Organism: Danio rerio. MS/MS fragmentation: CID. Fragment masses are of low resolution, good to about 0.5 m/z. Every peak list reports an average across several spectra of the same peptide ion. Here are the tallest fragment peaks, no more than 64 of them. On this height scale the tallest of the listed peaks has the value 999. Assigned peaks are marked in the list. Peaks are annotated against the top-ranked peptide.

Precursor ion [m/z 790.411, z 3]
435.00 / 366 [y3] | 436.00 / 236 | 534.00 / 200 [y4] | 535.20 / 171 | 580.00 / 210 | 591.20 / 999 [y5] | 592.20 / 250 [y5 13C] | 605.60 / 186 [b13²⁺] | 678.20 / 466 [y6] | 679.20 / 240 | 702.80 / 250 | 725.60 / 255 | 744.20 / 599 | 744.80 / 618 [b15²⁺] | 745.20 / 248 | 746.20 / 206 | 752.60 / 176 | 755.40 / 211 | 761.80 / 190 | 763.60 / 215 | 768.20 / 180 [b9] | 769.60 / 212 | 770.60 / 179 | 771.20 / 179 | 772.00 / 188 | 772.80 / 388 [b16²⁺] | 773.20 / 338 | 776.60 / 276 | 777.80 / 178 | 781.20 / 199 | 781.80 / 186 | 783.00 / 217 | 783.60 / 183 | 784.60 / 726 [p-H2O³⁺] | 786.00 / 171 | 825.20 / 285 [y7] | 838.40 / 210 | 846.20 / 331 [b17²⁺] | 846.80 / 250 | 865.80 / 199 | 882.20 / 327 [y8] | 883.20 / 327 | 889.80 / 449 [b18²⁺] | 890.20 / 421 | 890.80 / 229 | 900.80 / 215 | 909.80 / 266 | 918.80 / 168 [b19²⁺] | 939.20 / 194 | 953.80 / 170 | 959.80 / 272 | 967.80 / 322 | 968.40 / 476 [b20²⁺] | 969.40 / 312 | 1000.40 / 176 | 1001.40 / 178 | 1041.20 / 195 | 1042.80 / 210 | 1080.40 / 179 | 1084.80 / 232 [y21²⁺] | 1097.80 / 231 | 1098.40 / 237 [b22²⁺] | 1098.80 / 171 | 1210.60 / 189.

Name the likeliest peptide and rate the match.
TVGIGVIGAEEALNYGFSGVM[Oxidation]LR
Match confidence: 99%

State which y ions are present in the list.
y3, y4, y5, y6, y7, y8 and y21.

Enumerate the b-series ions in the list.
b9, b13, b15, b16, b17, b18, b19, b20 and b22.

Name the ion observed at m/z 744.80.
The ion b15²⁺ gives the peak at m/z 744.80; it corresponds to the first 15 residues (TVGIGVIGAEEALNY), charge 2+.

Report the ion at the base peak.
The ion y5 gives the peak at m/z 591.20; it corresponds to the last 5 residues (GVMLR), charge 1+.